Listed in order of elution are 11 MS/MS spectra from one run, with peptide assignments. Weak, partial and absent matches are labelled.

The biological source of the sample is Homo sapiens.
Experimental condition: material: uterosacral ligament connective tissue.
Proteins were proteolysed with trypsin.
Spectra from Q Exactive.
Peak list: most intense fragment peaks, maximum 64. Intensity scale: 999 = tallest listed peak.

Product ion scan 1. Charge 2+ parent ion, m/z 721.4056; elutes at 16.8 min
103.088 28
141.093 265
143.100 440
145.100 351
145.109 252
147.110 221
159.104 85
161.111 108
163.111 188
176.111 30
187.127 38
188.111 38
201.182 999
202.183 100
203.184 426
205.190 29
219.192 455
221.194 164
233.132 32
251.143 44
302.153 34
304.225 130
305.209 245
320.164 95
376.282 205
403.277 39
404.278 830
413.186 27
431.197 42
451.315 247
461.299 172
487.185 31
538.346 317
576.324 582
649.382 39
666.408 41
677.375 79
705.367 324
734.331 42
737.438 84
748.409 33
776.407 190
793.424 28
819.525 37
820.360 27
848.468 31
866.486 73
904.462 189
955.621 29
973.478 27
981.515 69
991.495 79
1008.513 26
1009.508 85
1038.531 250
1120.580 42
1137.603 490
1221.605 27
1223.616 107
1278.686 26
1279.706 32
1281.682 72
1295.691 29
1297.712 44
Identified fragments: 451.315 y1 +K(itraq8), 538.346 y2 +S, 666.408 y3 +Q, 737.438 y4 +A, 866.486 y5 +E, 981.515 y6 +D, 1038.531 y7 +G, 404.278 b1 +(itraq8)-V, 461.299 b2 +G, 576.324 b3 +D, 705.367 b4 +E, 776.407 b5 +A, 904.462 b6 +Q, 991.495 b7 +S, 649.382 y3-NH3, 848.468 y5-H2O, 973.478 b7-H2O, 376.282 a1, 677.375 a4, 748.409 a5, 305.209 cleaved tag
Candidate: (itraq8)-VGDEAQSK(itraq8) (99%)
Molecular formula: C47[13C]14H104N16[15N]2O21
Share of listed intensity explained: 41%

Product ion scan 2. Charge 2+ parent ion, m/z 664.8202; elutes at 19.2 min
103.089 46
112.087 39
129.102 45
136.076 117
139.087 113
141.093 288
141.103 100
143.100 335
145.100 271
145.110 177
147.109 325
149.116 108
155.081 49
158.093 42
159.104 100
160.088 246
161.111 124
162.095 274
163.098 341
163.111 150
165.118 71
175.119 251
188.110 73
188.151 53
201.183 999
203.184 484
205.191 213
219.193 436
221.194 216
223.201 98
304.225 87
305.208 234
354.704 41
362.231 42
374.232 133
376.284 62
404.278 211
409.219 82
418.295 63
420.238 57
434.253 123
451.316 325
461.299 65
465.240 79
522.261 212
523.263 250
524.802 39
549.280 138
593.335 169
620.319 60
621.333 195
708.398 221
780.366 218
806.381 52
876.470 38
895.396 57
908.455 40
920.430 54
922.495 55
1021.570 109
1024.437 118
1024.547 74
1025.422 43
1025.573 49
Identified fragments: 175.119 y1 +R, 409.219 y3 +YA, 523.263 y4 +N, 780.366 y7 +AAN(deam), 895.396 y8 +D, 434.253 b1 +(itraq8)-E, 549.280 b2 +D, 620.319 b3 +A, 806.381 b5 +AN(deam), 920.430 b6 +N, 158.093 y1-NH3, 112.087 immonium R-NH3, 136.076 immonium Y
Candidate: (itraq8)-EDAAN(deam)NYAR (75%)

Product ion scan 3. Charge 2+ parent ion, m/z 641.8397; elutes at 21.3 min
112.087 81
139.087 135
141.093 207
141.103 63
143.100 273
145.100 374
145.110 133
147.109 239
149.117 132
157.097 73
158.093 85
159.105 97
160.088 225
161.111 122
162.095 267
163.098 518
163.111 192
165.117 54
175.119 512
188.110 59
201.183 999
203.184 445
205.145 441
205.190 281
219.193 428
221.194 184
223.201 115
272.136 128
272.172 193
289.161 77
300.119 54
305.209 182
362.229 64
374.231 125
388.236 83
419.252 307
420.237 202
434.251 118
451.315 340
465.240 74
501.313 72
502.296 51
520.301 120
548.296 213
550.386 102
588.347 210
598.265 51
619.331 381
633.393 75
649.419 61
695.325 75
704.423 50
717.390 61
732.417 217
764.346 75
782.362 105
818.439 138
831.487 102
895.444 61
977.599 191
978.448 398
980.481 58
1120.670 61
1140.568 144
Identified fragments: 175.119 y1 +R, 289.161 y2 +N, 388.236 y3 +V, 501.313 y4 +L, 588.347 y5 +S, 717.390 y6 +E, 818.439 y7 +T, 465.240 b1 +(itraq8)-C(cam), 695.325 b3 +TE, 782.362 b4 +S, 895.444 b5 +L, 158.093 y1-NH3, 272.136 y2-NH3, 764.346 b4-H2O, 112.087 immonium R-NH3
Candidate: (itraq8)-C(cam)TESLVNR (90%)
Molecular formula: C45[13C]7H91N16[15N]O18S
Share of listed intensity explained: 16%

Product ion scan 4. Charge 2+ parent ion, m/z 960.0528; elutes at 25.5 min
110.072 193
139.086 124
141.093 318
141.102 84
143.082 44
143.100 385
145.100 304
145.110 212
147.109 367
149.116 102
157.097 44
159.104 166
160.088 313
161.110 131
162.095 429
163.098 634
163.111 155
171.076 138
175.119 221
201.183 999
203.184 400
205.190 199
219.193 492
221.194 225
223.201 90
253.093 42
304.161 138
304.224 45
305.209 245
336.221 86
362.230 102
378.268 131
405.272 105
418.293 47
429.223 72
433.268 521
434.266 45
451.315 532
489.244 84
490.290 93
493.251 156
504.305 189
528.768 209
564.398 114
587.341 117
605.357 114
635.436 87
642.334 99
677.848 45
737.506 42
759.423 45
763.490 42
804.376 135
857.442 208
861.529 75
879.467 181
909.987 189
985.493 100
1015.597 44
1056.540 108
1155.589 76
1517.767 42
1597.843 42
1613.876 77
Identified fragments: 451.315 y1 +K(itraq8), 564.398 y2 +L, 635.436 y3 +A, 763.490 y4 +Q, 433.268 b1 +(itraq8)-Q, 504.305 b2 +A, 605.357 b3 +T, 857.442 b5 +HD, 985.493 b6 +Q, 493.251 b6^2, 1056.540 b7 +A, 528.768 b7^2, 1155.589 b8 +V, 642.334 b9^2 +Q, 677.848 b10^2 +A, 587.341 b3-H2O, 405.272 a1, 110.072 immonium H, 305.209 cleaved tag
Candidate: (itraq8)-QATHDQAVQALK(itraq8) picked at isotope +1 (99%)
Molecular formula: C69[13C]14H140N24[15N]2O25
Share of listed intensity explained: 28%
Protein's organism: Homo sapiens

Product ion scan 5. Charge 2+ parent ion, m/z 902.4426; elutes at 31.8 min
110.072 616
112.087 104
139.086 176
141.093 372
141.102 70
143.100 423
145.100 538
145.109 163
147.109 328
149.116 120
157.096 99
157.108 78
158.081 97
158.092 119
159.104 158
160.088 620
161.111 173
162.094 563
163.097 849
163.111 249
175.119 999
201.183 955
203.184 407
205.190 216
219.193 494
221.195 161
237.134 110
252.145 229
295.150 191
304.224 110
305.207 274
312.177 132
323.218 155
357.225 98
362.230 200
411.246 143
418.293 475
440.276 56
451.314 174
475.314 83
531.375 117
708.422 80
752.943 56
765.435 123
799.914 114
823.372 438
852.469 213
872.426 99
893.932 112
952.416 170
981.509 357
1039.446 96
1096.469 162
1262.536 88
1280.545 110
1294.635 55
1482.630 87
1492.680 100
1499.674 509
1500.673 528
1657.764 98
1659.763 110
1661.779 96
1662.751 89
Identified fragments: 175.119 y1 +R, 312.177 y2 +H, 411.246 y3 +V, 708.422 y6 +PSI, 765.435 y7 +G, 852.469 y8 +S, 981.509 y9 +E, 823.372 b4, 952.416 b5 +E, 1039.446 b6 +S, 1096.469 b7 +G, 1280.545 b9 +PS, 157.108 y1-H2O, 158.092 y1-NH3, 295.150 y2-NH3, 1262.536 b9-H2O, 893.932 p-NH3^2, 110.072 immonium H, 112.087 immonium R-NH3
Candidate: (itraq8)-Q(-nh3)EYDESGPSIVHR (70%)

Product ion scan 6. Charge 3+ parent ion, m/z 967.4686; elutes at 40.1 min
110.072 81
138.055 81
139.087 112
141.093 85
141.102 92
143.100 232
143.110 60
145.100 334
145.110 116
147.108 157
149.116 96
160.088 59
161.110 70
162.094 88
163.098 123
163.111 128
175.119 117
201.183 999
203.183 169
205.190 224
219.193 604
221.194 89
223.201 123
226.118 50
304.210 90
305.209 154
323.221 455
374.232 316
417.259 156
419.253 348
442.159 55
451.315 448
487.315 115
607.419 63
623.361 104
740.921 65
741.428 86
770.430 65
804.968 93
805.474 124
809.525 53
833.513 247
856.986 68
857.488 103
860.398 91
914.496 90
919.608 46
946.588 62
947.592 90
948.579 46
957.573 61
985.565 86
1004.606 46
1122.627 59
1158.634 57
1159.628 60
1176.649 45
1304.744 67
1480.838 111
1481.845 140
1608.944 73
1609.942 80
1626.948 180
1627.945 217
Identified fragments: 175.119 y1 +R, 607.419 y2 +K(itraq8), 304.210 y2^2, 833.513 y4 +PE, 417.259 y4^2, 419.253 b1 +(itraq8)-N, 860.398 b5, 305.209 cleaved tag
Candidate: (itraq8)-NPDNDPQGPWC(cam)YTTDPEK(itraq8)R picked at isotope +2 (55%)

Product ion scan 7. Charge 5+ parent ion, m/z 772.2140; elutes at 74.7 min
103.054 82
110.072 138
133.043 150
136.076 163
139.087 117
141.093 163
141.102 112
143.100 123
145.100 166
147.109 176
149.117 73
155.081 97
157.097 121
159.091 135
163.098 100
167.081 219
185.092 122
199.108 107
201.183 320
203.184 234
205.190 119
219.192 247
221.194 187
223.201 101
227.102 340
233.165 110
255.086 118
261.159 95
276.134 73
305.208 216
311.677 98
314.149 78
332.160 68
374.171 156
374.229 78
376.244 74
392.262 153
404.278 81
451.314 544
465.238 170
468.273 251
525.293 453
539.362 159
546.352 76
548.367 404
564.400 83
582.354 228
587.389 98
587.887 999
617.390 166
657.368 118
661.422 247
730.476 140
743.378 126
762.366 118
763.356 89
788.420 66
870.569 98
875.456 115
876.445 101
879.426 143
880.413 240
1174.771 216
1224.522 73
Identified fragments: 451.314 y1 +K(itraq8), 548.367 y2 +P, 539.362 y4^2 +PK(itraq8), 1174.771 y5 +P, 587.887 y5^2, 392.262 y5^3, 661.422 y6^2 +F, 468.273 b1 +(itraq8)-Y, 525.293 b2 +G, 879.426 b5 +PPC(cam), 374.171 PEF internal, 133.043 immonium C(cam), 136.076 immonium Y, 305.208 cleaved tag
Candidate: (itraq8)-YGPPC(cam)PSC(cam)PAPEFLGGPSVFLFPPK(itraq8)PK(itraq8) picked at isotope +1 (90%)
Molecular formula: C161[13C]21H275N40[15N]3O44S2
Share of listed intensity explained: 39%
Protein's organism: Homo sapiens

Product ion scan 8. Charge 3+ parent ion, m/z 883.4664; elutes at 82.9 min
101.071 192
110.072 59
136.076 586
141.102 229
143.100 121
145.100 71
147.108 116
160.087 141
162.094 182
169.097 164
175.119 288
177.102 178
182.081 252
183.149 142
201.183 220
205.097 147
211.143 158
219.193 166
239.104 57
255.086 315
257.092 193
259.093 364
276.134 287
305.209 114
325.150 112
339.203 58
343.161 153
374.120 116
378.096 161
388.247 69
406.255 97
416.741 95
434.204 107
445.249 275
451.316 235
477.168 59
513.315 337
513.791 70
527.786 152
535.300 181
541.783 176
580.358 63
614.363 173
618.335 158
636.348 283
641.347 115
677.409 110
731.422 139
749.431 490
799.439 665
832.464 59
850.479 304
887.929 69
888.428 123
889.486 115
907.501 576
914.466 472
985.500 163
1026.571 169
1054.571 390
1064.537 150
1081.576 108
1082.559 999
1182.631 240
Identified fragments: 175.119 y1 +R, 513.315 y4 +PIQ, 614.363 y5 +T, 799.439 y7 +GQ, 914.466 y8 +N(deam), 985.500 y9 +A, 1082.559 y10 +P, 541.783 y10^2, 406.255 b1 +(itraq8)-T, 535.300 b2 +E, 636.348 b3 +T, 749.431 b4 +I, 850.479 b5 +T, 907.501 b6 +G, 1054.571 b7 +F, 1182.631 b8 +Q, 1064.537 y10-H2O, 618.335 b3-H2O, 731.422 b4-H2O, 832.464 b5-H2O, 889.486 b6-H2O, 1026.571 a7, 141.102 PA-CO internal, 169.097 PA internal, 177.102 GF-CO internal, 183.149 PI-CO internal, 205.097 GF internal, 211.143 PI internal, 276.134 FQ internal, 339.203 PIQ internal, 343.161 QVD internal, 434.204 TGFQ internal, 101.071 immonium Q, 305.209 cleaved tag
Candidate: (itraq8)-TETITGFQVDAVPAN(deam)GQTPIQR (99%)
Molecular formula: C108[13C]7H186N31[15N]O39
Share of listed intensity explained: 64%
Protein's organism: Homo sapiens

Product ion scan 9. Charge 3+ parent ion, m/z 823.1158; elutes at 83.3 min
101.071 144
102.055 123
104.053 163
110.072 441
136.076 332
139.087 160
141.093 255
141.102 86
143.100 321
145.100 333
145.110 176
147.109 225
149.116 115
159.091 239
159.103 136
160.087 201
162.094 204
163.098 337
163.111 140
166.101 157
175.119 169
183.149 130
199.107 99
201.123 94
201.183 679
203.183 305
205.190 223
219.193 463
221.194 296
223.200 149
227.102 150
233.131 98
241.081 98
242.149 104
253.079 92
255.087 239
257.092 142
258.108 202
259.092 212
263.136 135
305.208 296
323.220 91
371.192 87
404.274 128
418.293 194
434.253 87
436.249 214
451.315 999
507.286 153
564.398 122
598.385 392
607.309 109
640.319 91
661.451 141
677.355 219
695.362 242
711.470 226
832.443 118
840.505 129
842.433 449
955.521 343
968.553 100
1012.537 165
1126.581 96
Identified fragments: 451.315 y1 +K(itraq8), 598.385 y2 +F, 711.470 y3 +L, 840.505 y4 +E, 968.553 y5 +Q, 436.249 b1 +(itraq8)-M, 507.286 b2 +A, 695.362 b4 +ST, 842.433 b5 +F, 955.521 b6 +I, 1012.537 b7 +G, 1126.581 b8 +N, 677.355 b4-H2O, 371.192 IQE internal, 101.071 immonium Q, 102.055 immonium E, 104.053 immonium M, 305.208 cleaved tag
Candidate: (itraq8)-MASTFIGNSTAIQELFK(itraq8) picked at isotope +1 (85%); alternatively (itraq8)-MASTFIGNSTAIQ(deam)ELFK(itraq8) (10%)
The extra dalton could be deamidation or an isotope peak.
Molecular formula: C97[13C]14H180N26[15N]2O32S
Share of listed intensity explained: 33%
Protein's organism: Homo sapiens

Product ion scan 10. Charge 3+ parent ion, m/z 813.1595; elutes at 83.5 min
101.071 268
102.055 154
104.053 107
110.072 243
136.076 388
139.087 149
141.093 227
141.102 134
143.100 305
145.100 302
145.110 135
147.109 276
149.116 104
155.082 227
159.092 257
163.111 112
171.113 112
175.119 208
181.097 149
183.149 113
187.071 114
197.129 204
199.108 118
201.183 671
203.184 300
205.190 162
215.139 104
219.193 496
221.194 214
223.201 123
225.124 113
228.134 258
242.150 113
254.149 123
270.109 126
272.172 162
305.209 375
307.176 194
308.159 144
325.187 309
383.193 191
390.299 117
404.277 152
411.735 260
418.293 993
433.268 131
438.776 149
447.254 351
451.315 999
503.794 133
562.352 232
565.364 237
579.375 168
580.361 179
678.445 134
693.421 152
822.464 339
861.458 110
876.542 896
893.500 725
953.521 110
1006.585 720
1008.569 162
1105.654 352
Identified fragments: 451.315 y1 +K(itraq8), 579.375 y2 +Q, 678.445 y3 +V, 876.542 y5 +PT, 438.776 y5^2, 418.293 b1 +(itraq8)-I, 565.364 b2 +F, 693.421 b3 +Q, 822.464 b4 +E, 893.500 b5 +A, 1006.585 b6 +L, 1105.654 b7 +V, 562.352 y2-NH3, 390.299 a1, 101.071 immonium Q, 102.055 immonium E, 305.209 cleaved tag
Candidate: (itraq8)-IFQEALVQITLPTVQK(itraq8) picked at isotope +1 (98%)
Molecular formula: C99[13C]14H190N26[15N]2O30
Share of listed intensity explained: 43%
Protein's organism: Homo sapiens

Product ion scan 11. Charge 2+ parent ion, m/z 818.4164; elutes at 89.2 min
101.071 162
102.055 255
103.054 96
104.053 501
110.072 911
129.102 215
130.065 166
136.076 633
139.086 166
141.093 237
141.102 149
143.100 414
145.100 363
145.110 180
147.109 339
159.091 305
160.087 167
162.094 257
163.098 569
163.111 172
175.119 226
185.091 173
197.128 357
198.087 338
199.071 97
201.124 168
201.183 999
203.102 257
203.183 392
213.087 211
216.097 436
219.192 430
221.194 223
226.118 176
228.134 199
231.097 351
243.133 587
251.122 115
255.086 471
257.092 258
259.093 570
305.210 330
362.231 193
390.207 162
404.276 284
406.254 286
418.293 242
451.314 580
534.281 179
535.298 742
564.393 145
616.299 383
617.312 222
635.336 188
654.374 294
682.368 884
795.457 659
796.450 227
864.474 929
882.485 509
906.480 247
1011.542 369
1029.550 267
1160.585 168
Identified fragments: 406.254 b1 +(itraq8)-T, 535.298 b2 +E, 682.368 b3 +F, 795.457 b4 +L, 882.485 b5 +S, 1029.550 b6 +F, 1160.585 b7 +M, 243.133 y2-H2O, 864.474 b5-H2O, 1011.542 b6-H2O, 654.374 a3, 102.055 immonium E, 104.053 immonium M, 305.210 cleaved tag
Candidate: (itraq8)-TEFLSFMNTEL (99%)
Molecular formula: C67[13C]7H114N15[15N]O23S
Share of listed intensity explained: 31%
Protein's organism: Homo sapiens